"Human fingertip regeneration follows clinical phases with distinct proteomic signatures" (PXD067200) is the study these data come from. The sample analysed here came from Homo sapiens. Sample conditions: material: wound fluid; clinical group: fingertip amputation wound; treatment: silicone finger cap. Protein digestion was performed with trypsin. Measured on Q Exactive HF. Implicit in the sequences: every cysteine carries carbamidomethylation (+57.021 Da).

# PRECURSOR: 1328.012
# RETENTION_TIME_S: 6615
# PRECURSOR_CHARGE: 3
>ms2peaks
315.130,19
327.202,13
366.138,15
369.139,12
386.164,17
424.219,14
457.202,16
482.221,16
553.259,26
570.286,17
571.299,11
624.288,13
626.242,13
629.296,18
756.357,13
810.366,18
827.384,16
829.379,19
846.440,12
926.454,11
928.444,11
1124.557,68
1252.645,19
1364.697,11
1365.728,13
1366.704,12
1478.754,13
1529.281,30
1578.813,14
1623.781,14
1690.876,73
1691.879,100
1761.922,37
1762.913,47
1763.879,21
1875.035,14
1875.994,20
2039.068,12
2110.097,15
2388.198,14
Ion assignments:
315.13,int ANE
327.20,b(4)
386.16,int AANE
424.22,b(5)-NH3
482.22,y(4)
553.26,b(6)-NH3
570.29,b(6)
624.29,b(7)-NH3
629.30,y(5)
756.36,b(8)
810.37,b(9)-NH3
827.38,b(9)
829.38,y(7)
926.45,b(10)
928.44,y(8)
1124.56,y(10)
1252.65,y(11)
1365.73,y(12)
1478.75,b(16)-H2O
1578.81,b(17)-NH3
1690.88,y(15)
1691.88,y(15) 13C
1761.92,y(16)
1762.91,y(16) 13C
1875.04,y(17)
Candidates, best first:
1. AIAANEADAVTLDAGLVYDAYLAPNNLKPVVAEFYGS(fo)K, probability 0.40
2. something else, probability 0.60
Neutral mass: 3981.014 Da